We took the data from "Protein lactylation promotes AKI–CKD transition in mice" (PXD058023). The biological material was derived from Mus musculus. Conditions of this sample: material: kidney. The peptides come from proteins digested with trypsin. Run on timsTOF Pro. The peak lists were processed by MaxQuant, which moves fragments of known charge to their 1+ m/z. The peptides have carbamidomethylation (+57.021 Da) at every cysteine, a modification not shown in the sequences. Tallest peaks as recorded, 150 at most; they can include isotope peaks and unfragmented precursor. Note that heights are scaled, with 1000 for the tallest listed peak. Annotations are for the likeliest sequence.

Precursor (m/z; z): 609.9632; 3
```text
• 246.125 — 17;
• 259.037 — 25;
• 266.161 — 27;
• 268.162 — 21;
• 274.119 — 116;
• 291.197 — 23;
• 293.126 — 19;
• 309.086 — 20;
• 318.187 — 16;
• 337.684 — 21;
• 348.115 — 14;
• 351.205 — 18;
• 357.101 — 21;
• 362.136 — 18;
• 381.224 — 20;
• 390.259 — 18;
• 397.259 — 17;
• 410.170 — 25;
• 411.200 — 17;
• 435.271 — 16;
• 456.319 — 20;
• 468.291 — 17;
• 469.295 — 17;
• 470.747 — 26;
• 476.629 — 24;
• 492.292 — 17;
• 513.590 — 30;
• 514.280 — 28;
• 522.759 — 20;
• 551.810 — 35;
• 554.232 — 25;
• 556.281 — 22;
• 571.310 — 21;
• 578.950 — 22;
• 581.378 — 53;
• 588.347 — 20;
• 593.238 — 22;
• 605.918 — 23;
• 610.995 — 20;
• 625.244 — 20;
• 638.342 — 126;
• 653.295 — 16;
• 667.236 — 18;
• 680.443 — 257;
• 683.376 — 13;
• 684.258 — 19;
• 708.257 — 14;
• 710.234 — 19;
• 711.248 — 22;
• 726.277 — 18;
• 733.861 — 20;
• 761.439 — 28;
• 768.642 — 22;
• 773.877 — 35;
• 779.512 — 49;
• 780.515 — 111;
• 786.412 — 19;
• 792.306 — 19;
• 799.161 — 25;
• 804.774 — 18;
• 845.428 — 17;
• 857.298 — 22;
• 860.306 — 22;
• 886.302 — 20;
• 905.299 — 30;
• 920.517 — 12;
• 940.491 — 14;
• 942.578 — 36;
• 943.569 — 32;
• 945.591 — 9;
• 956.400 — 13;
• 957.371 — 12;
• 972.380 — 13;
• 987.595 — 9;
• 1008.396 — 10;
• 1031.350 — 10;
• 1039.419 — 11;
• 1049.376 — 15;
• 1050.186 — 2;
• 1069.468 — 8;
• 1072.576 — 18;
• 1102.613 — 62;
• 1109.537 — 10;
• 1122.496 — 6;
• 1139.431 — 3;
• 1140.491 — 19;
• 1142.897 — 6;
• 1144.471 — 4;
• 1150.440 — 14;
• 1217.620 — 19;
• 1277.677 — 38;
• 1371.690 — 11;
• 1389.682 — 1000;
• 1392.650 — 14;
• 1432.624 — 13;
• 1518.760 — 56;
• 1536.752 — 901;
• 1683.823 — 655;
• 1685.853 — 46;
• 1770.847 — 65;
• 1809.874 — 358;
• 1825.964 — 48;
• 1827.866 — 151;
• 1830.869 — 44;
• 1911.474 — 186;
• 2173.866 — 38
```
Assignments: 397.26 = y3 +IHK, 468.29 = y4 +A, 581.38 = y5 +L, 291.20 = y5^2+, 680.44 = y6 +V, 779.51 = y7 +V, 390.26 = y7^2+, 942.58 = y8 +Y, 1102.61 = y9 +C, 551.81 = y9^2+, 1217.62 = y10 +D, 1389.68 = y12 +DG, 1536.75 = y13 +F, 1683.82 = y14 +F, 1770.85 = y15 +S, 554.23 = b5, 726.28 = b7 +GD, 886.30 = b8 +C, 1049.38 = b9 +Y, 266.16 = y2-H2O, 1371.69 = y12-H2O, 1518.76 = y13-H2O, 274.12 = b3-H2O, 593.24 = b6-H2O, 708.26 = b7-H2O, 1031.35 = b9-H2O, 1827.87 = p, 410.17 = int FFD, 435.27 = int LAIH
Peptide: GSFFDGDCYVVLAIHK [99%]
PTMs: only the fixed ones
Formula: C84H122N20O24S
Calculated mass: 1826.8662 Da
Mass error: +0.9 ppm
Intensity explained: 63%
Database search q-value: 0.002
Protein's organism: Mus musculus
Precursor neutral mass: 1826.868 Da